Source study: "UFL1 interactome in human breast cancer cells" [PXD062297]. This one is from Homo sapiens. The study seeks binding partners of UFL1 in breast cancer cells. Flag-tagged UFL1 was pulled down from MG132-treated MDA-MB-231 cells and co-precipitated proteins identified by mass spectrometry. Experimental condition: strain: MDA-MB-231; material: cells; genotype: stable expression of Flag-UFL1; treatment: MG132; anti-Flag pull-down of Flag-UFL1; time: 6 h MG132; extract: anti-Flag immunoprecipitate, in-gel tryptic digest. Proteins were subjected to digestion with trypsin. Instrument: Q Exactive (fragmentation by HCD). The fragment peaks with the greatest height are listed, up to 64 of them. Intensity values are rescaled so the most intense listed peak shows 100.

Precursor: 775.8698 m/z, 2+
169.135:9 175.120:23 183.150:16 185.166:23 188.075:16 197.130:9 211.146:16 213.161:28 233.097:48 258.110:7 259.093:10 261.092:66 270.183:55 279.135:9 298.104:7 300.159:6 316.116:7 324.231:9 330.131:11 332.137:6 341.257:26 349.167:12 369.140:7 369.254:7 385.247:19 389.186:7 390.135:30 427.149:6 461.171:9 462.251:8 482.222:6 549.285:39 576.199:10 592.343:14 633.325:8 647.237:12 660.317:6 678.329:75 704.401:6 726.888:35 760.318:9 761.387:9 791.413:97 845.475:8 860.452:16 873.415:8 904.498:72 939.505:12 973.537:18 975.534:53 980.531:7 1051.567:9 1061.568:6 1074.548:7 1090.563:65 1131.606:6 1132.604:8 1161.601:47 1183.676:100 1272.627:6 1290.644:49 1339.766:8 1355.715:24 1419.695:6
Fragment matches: y6+ 791.413 | y5+ 678.329 | y7+ 904.498 | b2+ 261.092 | y9+ 1090.563 | y8+ 975.534 | y11+ 1290.644 | a2+ 233.097 | y10+ 1161.601 | y4+ 549.285 | b3+ 390.135 | y1+ 175.120 | b6+ 647.237 | y2+ 349.167 | EEA internal 330.131 | EE internal 259.093 | b5+ 576.199 | b4+ 461.171 | b7+ 760.318 | b8+ 873.415 | y3+ 462.251 | EAD internal 316.116 | EAD-H2O internal 298.104 | ADA internal 258.110 | y12+ 1419.695 | y5-H2O+ 660.317 | y11-H2O+ 1272.627 | DAL internal 300.159 | y2-NH3+ 332.137
Top hit: MEEADALIESLC(pam)R (confidence 90%)
Modifications: propionamide on C12
Elemental formula: C63H107N17O24S2
Cleavages seen: 12 of 12
From protein: 26S proteasome non-ATPase regulatory subunit 1 (PSMD1, Q99460)
Position in protein: 560-572
Stretches of unproven order: none